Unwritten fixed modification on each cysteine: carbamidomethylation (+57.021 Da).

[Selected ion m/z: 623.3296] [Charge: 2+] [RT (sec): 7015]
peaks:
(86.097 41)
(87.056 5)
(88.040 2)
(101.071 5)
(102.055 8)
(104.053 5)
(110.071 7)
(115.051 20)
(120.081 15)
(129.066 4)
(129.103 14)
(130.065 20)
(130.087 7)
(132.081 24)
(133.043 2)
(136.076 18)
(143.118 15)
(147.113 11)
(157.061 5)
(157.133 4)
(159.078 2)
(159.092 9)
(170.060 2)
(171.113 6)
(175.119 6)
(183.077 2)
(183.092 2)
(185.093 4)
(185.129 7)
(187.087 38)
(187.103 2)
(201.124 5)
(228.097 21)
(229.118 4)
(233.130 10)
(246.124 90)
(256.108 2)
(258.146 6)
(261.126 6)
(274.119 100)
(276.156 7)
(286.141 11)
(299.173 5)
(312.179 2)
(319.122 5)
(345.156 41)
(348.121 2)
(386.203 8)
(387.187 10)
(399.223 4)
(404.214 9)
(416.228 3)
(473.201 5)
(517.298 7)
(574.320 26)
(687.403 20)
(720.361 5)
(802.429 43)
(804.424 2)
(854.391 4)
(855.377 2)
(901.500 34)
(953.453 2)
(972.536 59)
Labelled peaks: 86.097: imm L/I | 88.040: imm D | 101.071: imm Q | 102.055: imm E | 129.103: y1-H2O | 130.087: y1-NH3 | 143.118: internal AV-CO | 147.113: y1 | 159.092: imm W | 171.113: internal AV | 201.124: internal DL-CO | 229.118: internal DL | 246.124: a2 | 256.108: b2-H2O | 258.146: y2-H2O | 274.119: b2 | 276.156: y2 | 286.141: internal AVD | 299.173: internal GLQ | 345.156: b3 | 386.203: y3-H2O | 387.187: y3-NH3 | 399.223: internal AVDL | 404.214: y3 | 517.298: y4 | 574.320: y5 | 687.403: y6 | 802.429: y7 | 901.500: y8 | 972.536: y9
Leading candidate: SWAVDLGLQEK, secure, 99%
Mods: none
Formula: C56H88N14O18
Calculated monoisotopic mass: 1244.6401 Da
Error: +3.6 ppm
Intensity explained: 70%
From protein: Schlafen family member 5 (SLFN5, Q08AF3)
Location: 424-434
Organism: Homo sapiens
Precursor neutral mass: 1244.645 Da

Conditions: This one is from Homo sapiens. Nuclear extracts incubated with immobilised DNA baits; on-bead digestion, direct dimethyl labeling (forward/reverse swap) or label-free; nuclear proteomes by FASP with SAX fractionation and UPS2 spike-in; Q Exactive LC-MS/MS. Note that fragmentation was by HCD.